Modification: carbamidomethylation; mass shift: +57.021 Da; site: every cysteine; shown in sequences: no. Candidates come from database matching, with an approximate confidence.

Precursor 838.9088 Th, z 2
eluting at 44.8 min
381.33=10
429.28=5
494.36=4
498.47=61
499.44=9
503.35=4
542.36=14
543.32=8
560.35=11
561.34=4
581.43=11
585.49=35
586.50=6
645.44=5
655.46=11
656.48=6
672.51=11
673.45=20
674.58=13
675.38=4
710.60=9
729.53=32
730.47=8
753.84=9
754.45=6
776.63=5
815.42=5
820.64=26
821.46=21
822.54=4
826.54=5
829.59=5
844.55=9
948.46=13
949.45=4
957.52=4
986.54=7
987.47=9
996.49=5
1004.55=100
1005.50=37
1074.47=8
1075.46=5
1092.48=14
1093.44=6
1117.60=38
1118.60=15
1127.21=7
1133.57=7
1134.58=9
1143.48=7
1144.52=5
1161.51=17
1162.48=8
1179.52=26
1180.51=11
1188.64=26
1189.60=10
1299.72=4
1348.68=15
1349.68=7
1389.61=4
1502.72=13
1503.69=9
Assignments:
mz,ion
498.47,y4
585.49,y5
672.51,y6
729.53,y7
844.55,y8
1004.55,y9
1117.60,y10
1188.64,y11
1348.68,y12
710.60,y13++
753.84,y14++
560.35,b6
673.45,b7
948.46,b9
1092.48,b11
1179.52,b12
1389.61,b14
1502.72,b15
826.54,y8-H2O
986.54,y9-H2O
542.36,b6-H2O
815.42,b8-H2O
987.47,b10-H2O
1074.47,b11-H2O
1161.51,b12-H2O
645.44,a7
655.46,y6-NH3 or b7-H2O
499.44,y4 isotope
561.34,b6 isotope
586.50,y5 isotope
730.47,y7 isotope
949.45,b9 isotope
1075.46,b11-H2O isotope
1093.44,b11 isotope
1118.60,y10 isotope
1162.48,b12-H2O isotope
1180.51,b12 isotope
1189.60,y11 isotope
1349.68,y12 isotope
1503.69,b15 isotope
Best match: GISACAICDGSSPLIR
Posterior probability: 99%
Modified residues: only the fixed ones; Elemental formula: C68H117N21O24S2; Monoisotopic mass: 1675.8022 Da; Precursor mass error: +0.5 ppm; Backbone bonds with an ion: 13 of 15; Protein: FAD/NAD(P)-binding domain-containing protein (CHLRE_02g098850v5, A8I208); Residues: 234-249; Protein's organism: Chlamydomonas reinhardtii; Precursor neutral mass: 1675.803 Da

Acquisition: The analysed material came from Chlamydomonas reinhardtii. Conditions of this sample: run type: fraction series; material: whole cells; fraction: 50. Protein digestion was performed with trypsin. The data were collected using CID fragmentation. The fragment scans are low resolution (about ±0.5 m/z).